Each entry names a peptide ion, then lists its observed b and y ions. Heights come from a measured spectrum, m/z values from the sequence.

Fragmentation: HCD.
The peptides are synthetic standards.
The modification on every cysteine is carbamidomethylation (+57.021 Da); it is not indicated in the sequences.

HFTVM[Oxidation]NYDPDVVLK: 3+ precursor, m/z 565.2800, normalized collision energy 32
147.113 (12) = y1
260.197 (13) = y2
285.135 (25) = b2
316.647 (30) = b5(2+)
335.710 (22) = y6(2+)
359.265 (12) = y3
373.668 (3) = b6(2+)
386.182 (16) = b3
455.200 (4) = b7(2+)
458.334 (12) = y4
485.251 (54) = b4
573.361 (8) = y5
632.286 (27) = b5
670.413 (100) = y6
746.329 (41) = b6
785.440 (32) = y7
948.504 (5) = y8
1024.419 (4) = b8

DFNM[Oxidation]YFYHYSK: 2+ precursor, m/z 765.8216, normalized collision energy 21
147.113 (11) = y1
234.145 (28) = y2
263.103 (14) = b2
377.146 (20) = b3
397.208 (36) = y3
524.181 (34) = b4
534.267 (38) = y4
577.752 (8) = y8(2+)
634.774 (100) = y9(2+)
687.244 (15) = b5
692.769 (2) = b10(2+)
697.330 (41) = y5
708.308 (49) = y10(2+)
834.313 (13) = b6
844.399 (46) = y6
997.376 (9) = b7
1007.462 (43) = y7
1134.435 (21) = b8
1154.498 (18) = y8
1268.541 (15) = y9
1297.498 (19) = b9
1384.530 (9) = b10

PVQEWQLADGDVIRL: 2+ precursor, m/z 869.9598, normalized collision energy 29
197.128 (48) = b2
288.203 (23) = y2
325.187 (100) = b3
401.287 (14) = y3
454.230 (97) = b4
500.355 (34) = y4
615.382 (5) = y5
640.309 (31) = b5
643.349 (2) = y11(2+)
672.404 (74) = y6
768.367 (28) = b6
771.899 (8) = y13(2+)
787.431 (49) = y7
804.412 (7) = b14(2+)
821.433 (1) = y14(2+)
858.468 (99) = y8
881.452 (16) = b7
952.489 (5) = b8
971.552 (81) = y9
1067.516 (5) = b9
1099.611 (64) = y10
1239.564 (3) = b11
1285.690 (65) = y11
1338.632 (2) = b12
1414.733 (46) = y12
1451.717 (1) = b13
1542.791 (29) = y13
1641.859 (6) = y14

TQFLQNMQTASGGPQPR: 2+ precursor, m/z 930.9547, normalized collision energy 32
175.119 (5) = y1
230.114 (100) = b2
272.172 (26) = y2
377.182 (68) = b3
490.266 (12) = b4
497.283 (12) = y4
554.305 (13) = y5
611.326 (25) = y6
618.325 (7) = b5
698.358 (38) = y7
732.367 (4) = b6
769.395 (35) = y8
863.408 (6) = b7
870.443 (50) = y9
880.431 (1) = y16(2+)
998.501 (53) = y10
1092.514 (1) = b9
1129.542 (38) = y11
1243.585 (67) = y12
1371.643 (47) = y13
1484.727 (21) = y14
1631.796 (16) = y15

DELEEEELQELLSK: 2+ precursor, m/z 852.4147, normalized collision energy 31
147.113 (7) = y1
234.145 (31) = y2
245.077 (100) = b2
347.229 (23) = y3
358.161 (29) = b3
460.313 (18) = y4
487.203 (13) = b4
589.356 (19) = y5
616.246 (7) = b5
717.414 (20) = y6
745.289 (5) = b6
830.498 (22) = y7
874.331 (5) = b7
959.541 (22) = y8
987.415 (3) = b8
1088.583 (28) = y9
1115.474 (1) = b9
1217.626 (38) = y10
1244.516 (3) = b10
1346.669 (23) = y11
1459.753 (4) = y12

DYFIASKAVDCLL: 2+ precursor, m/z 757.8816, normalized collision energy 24
132.102 (7) = y1
245.186 (31) = y2
279.098 (48) = b2
405.217 (18) = y3
426.166 (100) = b3
498.263 (7) = b9(2+)
520.244 (23) = y4
539.250 (39) = b4
555.777 (8) = b10(2+)
610.287 (27) = b5
618.836 (10) = y11(2+)
619.312 (10) = y5
635.792 (37) = b11(2+)
690.349 (7) = y6
692.334 (17) = b12(2+)
697.319 (12) = b6
818.444 (13) = y7
825.414 (6) = b7
896.451 (17) = b8
905.476 (45) = y8
976.513 (78) = y9
995.520 (60) = b9
1089.597 (31) = y10
1110.547 (22) = b10
1236.666 (7) = y11
1270.577 (30) = b11
1383.661 (2) = b12

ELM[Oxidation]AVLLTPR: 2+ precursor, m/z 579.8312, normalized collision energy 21
272.172 (26) = y2
373.219 (57) = y3
390.169 (10) = b3
458.768 (30) = y8(2+)
461.206 (5) = b4
486.303 (36) = y4
560.275 (21) = b5
599.388 (100) = y5
673.359 (13) = b6
698.456 (22) = y6
769.493 (30) = y7
786.443 (15) = b7
887.491 (10) = b8
916.528 (12) = y8

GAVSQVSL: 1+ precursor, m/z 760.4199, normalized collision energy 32
129.066 (5) = b2
132.102 (2) = y1
219.134 (15) = y2
228.134 (73) = b3
315.166 (100) = b4
318.202 (10) = y3
443.225 (49) = b5
446.261 (6) = y4
533.293 (4) = y5
542.293 (28) = b6
629.325 (4) = b7

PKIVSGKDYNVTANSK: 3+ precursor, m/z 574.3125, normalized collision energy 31
147.113 (14) = y1
226.155 (63) = b2
234.145 (11) = y2
339.239 (32) = b3
348.188 (12) = y3
355.732 (2) = b7(2+)
413.245 (5) = b8(2+)
419.225 (12) = y4
438.307 (8) = b4
494.777 (6) = b9(2+)
520.273 (46) = y5
551.798 (6) = b10(2+)
570.288 (6) = y10(2+)
598.799 (14) = y11(2+)
601.332 (8) = b11(2+)
619.341 (20) = y6
642.315 (58) = y12(2+)
651.856 (2) = b12(2+)
687.375 (2) = b13(2+)
691.849 (77) = y13(2+)
710.456 (2) = b7
733.384 (15) = y7
744.396 (2) = b14(2+)
748.391 (100) = y14(2+)
812.439 (22) = y15(2+)
825.483 (3) = b8
896.447 (11) = y8
1011.474 (17) = y9
1102.589 (2) = b10
1196.591 (3) = y11
1283.623 (9) = y12

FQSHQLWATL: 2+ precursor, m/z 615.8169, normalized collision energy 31
132.102 (29) = y1
233.150 (100) = y2
276.134 (16) = b2
304.187 (4) = y3
314.646 (3) = b5(2+)
363.166 (3) = b3
464.227 (13) = b7(2+)
499.746 (14) = b8(2+)
500.225 (14) = b4
550.270 (6) = b9(2+)
628.284 (39) = b5
741.368 (65) = b6
927.447 (35) = b7
955.500 (1) = y8
998.484 (44) = b8
1099.532 (4) = b9

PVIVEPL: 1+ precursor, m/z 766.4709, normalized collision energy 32
197.128 (64) = b2
229.155 (15) = y2
310.213 (100) = b3
358.197 (28) = y3
409.281 (29) = b4
457.266 (8) = y4
538.324 (18) = b5

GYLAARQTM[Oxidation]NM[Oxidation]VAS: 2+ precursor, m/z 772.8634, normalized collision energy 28
177.087 (5) = y2
221.092 (16) = b2
334.176 (21) = b3
405.213 (8) = b4
476.250 (5) = b5
504.750 (5) = b9(2+)
561.772 (32) = b10(2+)
632.352 (11) = b6
635.289 (100) = b11(2+)
662.821 (11) = y12(2+)
684.824 (11) = b12(2+)
760.410 (11) = b7
861.458 (11) = b8
1008.493 (16) = b9
1122.536 (8) = b10
1269.571 (8) = b11

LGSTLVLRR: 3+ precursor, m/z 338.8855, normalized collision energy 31
171.113 (2) = b2
175.119 (32) = y1
328.732 (5) = y5(2+)
359.193 (2) = b4
379.256 (7) = y6(2+)
422.772 (18) = y7(2+)
444.304 (4) = y3
451.283 (100) = y8(2+)
543.373 (5) = y4
656.457 (2) = y5